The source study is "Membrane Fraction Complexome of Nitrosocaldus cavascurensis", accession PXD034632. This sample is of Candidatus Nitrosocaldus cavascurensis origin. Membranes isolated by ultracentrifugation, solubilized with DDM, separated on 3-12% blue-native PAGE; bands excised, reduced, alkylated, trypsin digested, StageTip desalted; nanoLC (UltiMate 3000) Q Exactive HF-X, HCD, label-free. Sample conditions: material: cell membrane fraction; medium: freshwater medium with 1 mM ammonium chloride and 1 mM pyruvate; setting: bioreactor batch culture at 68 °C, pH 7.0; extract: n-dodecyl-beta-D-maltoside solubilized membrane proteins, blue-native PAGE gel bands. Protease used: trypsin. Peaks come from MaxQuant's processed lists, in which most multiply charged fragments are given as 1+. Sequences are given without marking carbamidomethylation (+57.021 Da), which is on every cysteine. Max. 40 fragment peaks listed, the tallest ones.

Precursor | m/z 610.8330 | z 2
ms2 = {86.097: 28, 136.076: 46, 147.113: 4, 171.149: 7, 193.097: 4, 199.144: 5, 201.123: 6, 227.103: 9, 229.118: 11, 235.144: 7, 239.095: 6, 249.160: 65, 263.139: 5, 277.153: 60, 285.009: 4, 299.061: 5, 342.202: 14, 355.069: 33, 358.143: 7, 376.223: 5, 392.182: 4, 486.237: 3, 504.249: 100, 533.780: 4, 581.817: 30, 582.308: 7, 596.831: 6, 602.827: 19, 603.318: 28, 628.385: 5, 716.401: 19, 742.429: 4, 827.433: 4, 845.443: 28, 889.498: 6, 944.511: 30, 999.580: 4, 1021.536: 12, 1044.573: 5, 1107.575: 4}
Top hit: LYVELVPEMK, 99%
Mods: none
Precursor mass error: -0.7 ppm
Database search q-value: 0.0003
Observed mass: 1219.651 Da
Annotation:
- 86.097: immonium L/I
- 136.076: immonium Y
- 147.113: y(1)
- 201.123: int(VE-CO)
- 227.103: int(PE)
- 229.118: int(VE)
- 235.144: int(YV-CO)
- 249.160: a(2)
- 263.139: int(YV)
- 277.153: b(2)
- 342.202: int(VEL)
- 358.143: int(PEM)
- 376.223: b(3)
- 392.182: int(YVE)
- 486.237: y(4)-H2O
- 504.249: y(4)
- 603.318: y(5)
- 716.401: y(6)
- 827.433: y(7)-H2O
- 845.443: y(7)
- 944.511: y(8)
- 1107.575: y(9)